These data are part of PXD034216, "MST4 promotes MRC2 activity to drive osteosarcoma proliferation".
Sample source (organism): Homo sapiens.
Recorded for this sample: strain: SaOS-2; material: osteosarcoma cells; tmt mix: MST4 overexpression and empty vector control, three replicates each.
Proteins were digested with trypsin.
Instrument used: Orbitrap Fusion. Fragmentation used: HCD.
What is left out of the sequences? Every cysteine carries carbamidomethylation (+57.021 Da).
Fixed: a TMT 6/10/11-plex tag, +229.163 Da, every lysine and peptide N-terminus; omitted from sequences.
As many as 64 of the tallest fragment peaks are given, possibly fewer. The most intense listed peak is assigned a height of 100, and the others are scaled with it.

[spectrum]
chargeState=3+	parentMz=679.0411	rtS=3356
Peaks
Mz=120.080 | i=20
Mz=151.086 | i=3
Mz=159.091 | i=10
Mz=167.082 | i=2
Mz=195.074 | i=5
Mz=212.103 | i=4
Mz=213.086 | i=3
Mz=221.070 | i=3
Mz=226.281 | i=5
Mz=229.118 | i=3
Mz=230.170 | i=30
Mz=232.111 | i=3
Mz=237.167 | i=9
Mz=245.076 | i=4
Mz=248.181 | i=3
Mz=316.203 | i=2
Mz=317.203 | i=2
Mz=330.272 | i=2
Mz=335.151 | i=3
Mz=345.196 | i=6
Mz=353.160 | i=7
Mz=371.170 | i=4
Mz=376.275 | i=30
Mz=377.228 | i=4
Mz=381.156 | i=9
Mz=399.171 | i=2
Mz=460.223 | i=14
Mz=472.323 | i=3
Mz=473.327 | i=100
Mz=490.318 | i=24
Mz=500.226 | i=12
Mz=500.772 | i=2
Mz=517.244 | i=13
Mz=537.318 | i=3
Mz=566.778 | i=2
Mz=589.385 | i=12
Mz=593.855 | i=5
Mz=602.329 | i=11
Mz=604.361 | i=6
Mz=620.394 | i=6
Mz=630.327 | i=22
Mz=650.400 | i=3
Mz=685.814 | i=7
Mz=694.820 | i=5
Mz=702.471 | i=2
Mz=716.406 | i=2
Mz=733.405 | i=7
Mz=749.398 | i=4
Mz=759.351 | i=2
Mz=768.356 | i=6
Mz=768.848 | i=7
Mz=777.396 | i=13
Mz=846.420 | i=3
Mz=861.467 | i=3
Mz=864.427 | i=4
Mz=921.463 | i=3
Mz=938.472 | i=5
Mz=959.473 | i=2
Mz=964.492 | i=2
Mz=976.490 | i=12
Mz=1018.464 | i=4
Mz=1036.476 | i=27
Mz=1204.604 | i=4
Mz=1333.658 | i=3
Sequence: FLNEQDLDELVNK
Confidence in the match: very high, 99%
Next best: nothing close
Formula: C85[13C]8H149N19[15N]2O29
Theoretical neutral mass: 2034.1039 Da
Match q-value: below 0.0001
Protein match: Zinc fingers and homeoboxes protein 1 (ZHX1, Q9UKY1)
Organism: Homo sapiens
Observed mass: 2034.101 Da
Order not shown by the fragments: F1-L2, L7-D8, V11-N12
Peak annotations: y1 at 376.275 | intact tag at 230.170 | b2 at 490.318 | imm F at 120.080 | y3 at 589.385 | b6 at 976.490 | b4 at 733.405 | b3 at 604.361 | b8 at 1204.604 | b5 at 861.467 | b9 at 1333.658 | y4 at 702.471 | b6-NH3 at 959.473